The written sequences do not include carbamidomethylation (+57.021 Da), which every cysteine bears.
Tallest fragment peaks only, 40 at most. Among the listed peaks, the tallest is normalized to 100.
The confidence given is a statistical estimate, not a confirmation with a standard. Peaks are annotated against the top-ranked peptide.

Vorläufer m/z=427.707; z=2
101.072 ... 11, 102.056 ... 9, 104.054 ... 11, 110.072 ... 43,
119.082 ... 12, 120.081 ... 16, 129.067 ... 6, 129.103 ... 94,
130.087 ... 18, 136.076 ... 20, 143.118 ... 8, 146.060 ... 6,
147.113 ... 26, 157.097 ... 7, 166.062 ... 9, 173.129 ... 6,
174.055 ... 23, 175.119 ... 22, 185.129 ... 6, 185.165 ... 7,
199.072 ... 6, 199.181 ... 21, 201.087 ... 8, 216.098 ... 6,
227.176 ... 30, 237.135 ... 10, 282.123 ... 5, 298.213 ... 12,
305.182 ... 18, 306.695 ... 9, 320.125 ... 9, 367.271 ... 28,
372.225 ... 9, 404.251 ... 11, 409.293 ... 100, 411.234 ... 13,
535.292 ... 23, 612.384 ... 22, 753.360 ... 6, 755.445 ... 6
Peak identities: 129.103 [y1-H2O] | 147.113 [y1] | 535.292 [y5] | 305.182 [y3] | 130.087 [y1-NH3] | 104.054 [Imm-M] | 404.251 [y4] | 320.125 [b2] | 753.360 [y6]
Suggested sequence: TW(+31.99)MVGTK
Confidence: 90%
Modified residues: dioxidation on W2 | Calculated mass: 853.4004 Da | Cleavages seen: 5 of 6 | From protein: EH domain-containing protein 2 (EHD2, Q9NZN4) | Measured neutral mass: 853.399 Da | Order taken from the database: G5-T6

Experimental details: Sample origin: Homo sapiens. The sample: run type: pooled QC; method: Q Exactive HF-X, label-free data-dependent acquisition, unfractionated. Digestion enzyme: trypsin. Fragmentation = HCD.